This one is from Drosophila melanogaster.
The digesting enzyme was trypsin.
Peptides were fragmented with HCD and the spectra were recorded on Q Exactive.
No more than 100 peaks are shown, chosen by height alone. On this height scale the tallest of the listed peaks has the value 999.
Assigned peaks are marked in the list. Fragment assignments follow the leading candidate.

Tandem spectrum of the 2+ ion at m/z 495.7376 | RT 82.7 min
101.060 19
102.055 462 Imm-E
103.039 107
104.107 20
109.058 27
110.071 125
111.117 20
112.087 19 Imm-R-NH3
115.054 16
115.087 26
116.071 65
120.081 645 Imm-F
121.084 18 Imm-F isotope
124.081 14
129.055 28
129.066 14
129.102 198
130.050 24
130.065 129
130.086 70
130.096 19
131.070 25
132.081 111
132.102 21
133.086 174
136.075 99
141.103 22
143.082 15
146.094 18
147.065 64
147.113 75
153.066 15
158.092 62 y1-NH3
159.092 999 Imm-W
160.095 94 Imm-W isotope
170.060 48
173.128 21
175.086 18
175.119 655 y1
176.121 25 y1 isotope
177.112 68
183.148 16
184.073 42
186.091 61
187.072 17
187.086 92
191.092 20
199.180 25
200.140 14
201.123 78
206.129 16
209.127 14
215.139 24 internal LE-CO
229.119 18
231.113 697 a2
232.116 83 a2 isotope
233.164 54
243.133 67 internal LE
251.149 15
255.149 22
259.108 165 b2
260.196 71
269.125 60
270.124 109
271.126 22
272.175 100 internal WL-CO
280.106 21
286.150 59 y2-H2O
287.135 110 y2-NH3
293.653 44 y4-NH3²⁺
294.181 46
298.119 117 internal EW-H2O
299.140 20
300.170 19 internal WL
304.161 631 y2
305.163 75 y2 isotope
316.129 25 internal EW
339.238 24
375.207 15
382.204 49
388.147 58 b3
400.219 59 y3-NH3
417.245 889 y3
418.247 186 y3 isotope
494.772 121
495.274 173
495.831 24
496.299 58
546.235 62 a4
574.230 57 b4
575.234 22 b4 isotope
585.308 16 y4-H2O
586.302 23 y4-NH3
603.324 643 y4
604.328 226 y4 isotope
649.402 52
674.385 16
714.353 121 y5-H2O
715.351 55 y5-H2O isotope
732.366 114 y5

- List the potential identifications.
  (pyro)-QFEWLER (99%)

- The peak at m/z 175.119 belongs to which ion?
  Identity of m/z 175.119: y1 - the last residue (R), charge 1+.

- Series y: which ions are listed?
  y1, y2, y3, y4 and y5.